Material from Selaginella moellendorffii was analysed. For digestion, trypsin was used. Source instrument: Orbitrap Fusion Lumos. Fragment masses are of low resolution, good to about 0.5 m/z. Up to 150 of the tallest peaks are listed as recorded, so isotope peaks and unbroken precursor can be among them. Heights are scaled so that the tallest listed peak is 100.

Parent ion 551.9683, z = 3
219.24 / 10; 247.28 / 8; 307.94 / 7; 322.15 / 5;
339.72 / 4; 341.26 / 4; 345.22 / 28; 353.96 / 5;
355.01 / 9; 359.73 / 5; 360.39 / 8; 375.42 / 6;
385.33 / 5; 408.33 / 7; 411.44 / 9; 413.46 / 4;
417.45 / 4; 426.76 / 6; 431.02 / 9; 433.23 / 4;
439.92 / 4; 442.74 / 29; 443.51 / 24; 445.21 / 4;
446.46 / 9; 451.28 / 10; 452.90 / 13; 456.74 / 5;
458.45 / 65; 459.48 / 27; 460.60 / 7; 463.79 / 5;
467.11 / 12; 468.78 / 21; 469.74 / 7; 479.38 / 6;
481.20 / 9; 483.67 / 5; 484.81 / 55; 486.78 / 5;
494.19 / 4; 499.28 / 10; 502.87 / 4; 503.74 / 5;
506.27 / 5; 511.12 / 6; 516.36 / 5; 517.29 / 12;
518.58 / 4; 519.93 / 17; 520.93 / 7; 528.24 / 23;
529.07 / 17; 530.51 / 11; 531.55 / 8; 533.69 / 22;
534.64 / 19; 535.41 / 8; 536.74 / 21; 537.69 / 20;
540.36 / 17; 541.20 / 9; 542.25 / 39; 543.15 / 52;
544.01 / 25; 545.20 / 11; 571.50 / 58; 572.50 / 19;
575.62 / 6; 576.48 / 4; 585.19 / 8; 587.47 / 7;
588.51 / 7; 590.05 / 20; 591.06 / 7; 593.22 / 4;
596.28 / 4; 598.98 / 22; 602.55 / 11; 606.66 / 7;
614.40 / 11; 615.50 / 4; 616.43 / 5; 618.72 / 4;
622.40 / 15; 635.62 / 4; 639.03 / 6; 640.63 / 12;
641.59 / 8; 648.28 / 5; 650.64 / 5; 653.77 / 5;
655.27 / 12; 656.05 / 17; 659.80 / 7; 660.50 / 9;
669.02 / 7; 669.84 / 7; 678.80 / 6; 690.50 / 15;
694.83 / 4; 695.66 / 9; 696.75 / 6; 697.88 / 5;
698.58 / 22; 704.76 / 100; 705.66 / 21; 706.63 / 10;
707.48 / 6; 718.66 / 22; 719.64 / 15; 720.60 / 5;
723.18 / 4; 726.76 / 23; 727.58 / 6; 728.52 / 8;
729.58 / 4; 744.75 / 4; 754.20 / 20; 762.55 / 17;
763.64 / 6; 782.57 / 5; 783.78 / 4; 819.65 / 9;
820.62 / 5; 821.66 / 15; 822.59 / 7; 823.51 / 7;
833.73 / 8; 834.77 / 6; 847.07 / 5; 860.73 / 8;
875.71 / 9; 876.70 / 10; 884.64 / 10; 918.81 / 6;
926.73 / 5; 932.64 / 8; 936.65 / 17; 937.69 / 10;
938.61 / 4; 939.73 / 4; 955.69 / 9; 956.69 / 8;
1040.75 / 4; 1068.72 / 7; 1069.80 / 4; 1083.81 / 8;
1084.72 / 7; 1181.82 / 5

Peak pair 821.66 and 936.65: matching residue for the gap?
Delta = 114.99; match: aspartate (D) (residue mass 115.03).

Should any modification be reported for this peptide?
Modifications to report: none.

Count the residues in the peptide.
Residues: 14.

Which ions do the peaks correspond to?
y3 +PTK (345.22) | y4 +L (458.45) | y5 +I (571.50) | y6 +F (718.66) | y7 +D (833.73) | y11^2+ (640.63) | y12^2+ +K (704.76) | y13^2+ +V (754.20) | b2 +FV (247.28) | b3 +K (375.42) | b7 (821.66) | b7^2+ (411.44) | b8 +D (936.65) | b8^2+ (468.78) | b9^2+ +F (542.25) | b10^2+ +I (598.98) | a2 (219.24) | y4 13C (459.48) | y5 13C (572.50) | b7 13C (822.59) | b8 13C (937.69)

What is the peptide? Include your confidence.
FVKPSFDDFILPTK
Confidence in the match: 99%